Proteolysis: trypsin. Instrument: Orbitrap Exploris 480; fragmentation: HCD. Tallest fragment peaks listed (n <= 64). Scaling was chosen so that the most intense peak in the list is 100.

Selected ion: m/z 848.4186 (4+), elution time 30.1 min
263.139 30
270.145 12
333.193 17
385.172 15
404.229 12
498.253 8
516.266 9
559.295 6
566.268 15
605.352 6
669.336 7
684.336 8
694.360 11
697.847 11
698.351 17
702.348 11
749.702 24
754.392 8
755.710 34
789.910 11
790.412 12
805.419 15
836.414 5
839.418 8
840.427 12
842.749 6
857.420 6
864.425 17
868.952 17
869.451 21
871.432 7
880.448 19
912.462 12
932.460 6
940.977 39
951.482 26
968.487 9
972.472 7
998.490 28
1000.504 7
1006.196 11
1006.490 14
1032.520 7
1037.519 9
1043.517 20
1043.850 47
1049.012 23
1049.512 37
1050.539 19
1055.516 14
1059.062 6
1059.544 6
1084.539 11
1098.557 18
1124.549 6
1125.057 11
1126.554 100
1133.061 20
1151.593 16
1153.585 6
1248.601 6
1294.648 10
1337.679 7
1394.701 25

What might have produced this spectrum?
YVLTGRYDSAPATDGSGTALGWTVAWKNNYR
Certainty: almost certain, 99%

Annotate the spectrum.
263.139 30 b2
270.145 12 internal PAT
333.193 17 ?
385.172 15 internal PATD
404.229 12 ?
498.253 8 ?
516.266 9 ?
559.295 6 ?
566.268 15 y4
605.352 6 ?
669.336 7 y10^2+
684.336 8 ?
694.360 11 y5
697.847 11 y11^2+
698.351 17 b13^2+
702.348 11 ?
749.702 24 ?
754.392 8 y12^2+
755.710 34 y21^3+
789.910 11 y13^2+
790.412 12 y13^2+ iso1
805.419 15 ?
836.414 5 ?
839.418 8 ?
840.427 12 y14^2+
842.749 6 ?
857.420 6 ?
864.425 17 ?
868.952 17 y15^2+
869.451 21 y15^2+ iso1
871.432 7 ?
880.448 19 y6
912.462 12 y16^2+
932.460 6 y17-NH3^2+
940.977 39 y17^2+
951.482 26 y7
968.487 9 b8
972.472 7 ?
998.490 28 y18^2+
1000.504 7 ?
1006.196 11 ?
1006.490 14 ?
1032.520 7 ?
1037.519 9 b9-H2O
1043.517 20 y29^3+
1043.850 47 y29^3+ iso1
1049.012 23 y19^2+
1049.512 37 y19^2+ iso1
1050.539 19 y8
1055.516 14 b9
1059.062 6 ?
1059.544 6 ?
1084.539 11 y20^2+
1098.557 18 a10
1124.549 6 y21-NH3^2+
1125.057 11 y21-NH3^2+ iso1
1126.554 100 b10
1133.061 20 y21^2+
1151.593 16 y9
1153.585 6 ?
1248.601 6 ?
1294.648 10 b12
1337.679 7 y10
1394.701 25 y11

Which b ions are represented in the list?
b2, b8, b9, b10, b12 and b13.

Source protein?
Streptavidin (P22629, Streptomyces avidinii), residues 78 to 108.